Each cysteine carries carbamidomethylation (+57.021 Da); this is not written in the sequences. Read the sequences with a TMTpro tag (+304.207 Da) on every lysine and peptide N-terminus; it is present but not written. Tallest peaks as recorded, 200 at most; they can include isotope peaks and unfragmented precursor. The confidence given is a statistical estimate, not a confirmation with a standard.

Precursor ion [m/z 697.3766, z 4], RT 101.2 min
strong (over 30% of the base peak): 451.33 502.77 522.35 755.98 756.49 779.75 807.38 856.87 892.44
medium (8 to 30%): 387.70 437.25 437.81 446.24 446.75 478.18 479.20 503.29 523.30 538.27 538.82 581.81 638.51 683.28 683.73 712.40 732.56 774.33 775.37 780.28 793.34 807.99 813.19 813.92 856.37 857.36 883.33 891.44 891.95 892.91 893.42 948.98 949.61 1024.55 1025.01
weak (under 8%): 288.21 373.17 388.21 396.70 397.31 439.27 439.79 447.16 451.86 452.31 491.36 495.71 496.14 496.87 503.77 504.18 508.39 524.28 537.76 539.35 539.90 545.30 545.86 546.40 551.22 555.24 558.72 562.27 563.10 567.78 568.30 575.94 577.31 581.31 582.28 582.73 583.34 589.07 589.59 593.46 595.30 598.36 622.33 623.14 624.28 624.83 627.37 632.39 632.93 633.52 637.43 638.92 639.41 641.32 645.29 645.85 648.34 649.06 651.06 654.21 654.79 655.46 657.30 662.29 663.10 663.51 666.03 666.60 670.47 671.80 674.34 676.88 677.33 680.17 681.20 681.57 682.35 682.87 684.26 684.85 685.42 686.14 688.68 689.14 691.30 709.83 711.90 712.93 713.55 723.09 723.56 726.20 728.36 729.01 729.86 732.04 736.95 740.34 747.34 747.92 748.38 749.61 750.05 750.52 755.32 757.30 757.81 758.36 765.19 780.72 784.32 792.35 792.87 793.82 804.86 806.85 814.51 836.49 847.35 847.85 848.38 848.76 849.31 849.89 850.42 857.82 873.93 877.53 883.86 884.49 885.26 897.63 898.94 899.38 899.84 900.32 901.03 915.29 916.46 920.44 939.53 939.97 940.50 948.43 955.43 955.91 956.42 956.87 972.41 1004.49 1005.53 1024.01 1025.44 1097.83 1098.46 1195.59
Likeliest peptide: DAAETVLASDSFDAVLHFAAK
How sure: fairly confident
Modifications: only the fixed ones; Formula: C113[13C]14H198N26[15N]4O39; Theoretical neutral mass: 2785.4784 Da; Precursor mass error: -0.4 ppm; Intensity explained: 28%; Bond coverage: 13 of 20; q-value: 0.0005; Order not fixed by the main ion series: D1-A3, D10-S11, A14-F18
Assignments: 451.33 (y1), 502.77 (b7^2+), 522.35 (y2), 523.30 (y2 13C), 562.27 (b3), 593.46 (y3), 638.51 (y9^2+), 691.30 (b4), 712.40 (y10^2+), 756.49 (b12^2+), 774.33 (b5-H2O), 792.35 (b5), 813.19 (y12^2+), 813.92 (b13^2+), 856.87 (y13^2+), 891.44 (b6), 892.44 (y14^2+), 948.98 (y15^2+), 1004.49 (b7)

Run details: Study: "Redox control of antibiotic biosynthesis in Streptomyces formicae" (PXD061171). Origin (species): Streptomyces formicae. Sample conditions: material: whole-cell biomass; medium: SFM agar; time: 5 days growth. Digested with trypsin. Acquisition: CID on Orbitrap Eclipse. Expect fragment mass errors of up to 0.5 m/z.